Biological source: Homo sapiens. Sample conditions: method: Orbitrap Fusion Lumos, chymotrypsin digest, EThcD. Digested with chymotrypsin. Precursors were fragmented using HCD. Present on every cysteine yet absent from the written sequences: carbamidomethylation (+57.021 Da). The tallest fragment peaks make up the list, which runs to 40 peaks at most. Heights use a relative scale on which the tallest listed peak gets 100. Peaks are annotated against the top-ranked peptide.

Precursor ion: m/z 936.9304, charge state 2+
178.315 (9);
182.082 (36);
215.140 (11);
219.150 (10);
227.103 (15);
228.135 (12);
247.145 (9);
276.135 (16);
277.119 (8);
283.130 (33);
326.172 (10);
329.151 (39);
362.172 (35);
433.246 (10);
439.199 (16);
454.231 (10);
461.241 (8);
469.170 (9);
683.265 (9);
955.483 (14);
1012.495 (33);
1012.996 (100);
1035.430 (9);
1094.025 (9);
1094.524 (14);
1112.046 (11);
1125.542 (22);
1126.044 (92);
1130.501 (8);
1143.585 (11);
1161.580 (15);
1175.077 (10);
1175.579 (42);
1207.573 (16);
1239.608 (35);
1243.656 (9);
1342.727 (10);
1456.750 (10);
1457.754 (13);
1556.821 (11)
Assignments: 182.082 [y1 +Y] | 283.130 [y2 +T] | 247.145 [b2 +VF] | 362.172 [b3 +N(deam)] | 461.241 [b4 +V] | 1035.430 [b10] | 1130.501 [b11-H2O] | 219.150 [a2] | 433.246 [a4]
Rank 1: VFN(deam)VTDADDGINSQLTY (0.90)
Modified residues: deamidation on N3; Formula: C81H121N19O32; Error: +2.0 ppm; Bonds covered: 6 of 16; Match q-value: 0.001; Protein: Protocadherin Fat 4 (FAT4, Q6V0I7); Taxon: Homo sapiens; Precursor neutral mass: 1871.846 Da; Residues whose order the peaks leave open: V1-F2, T5-G10, I11-L15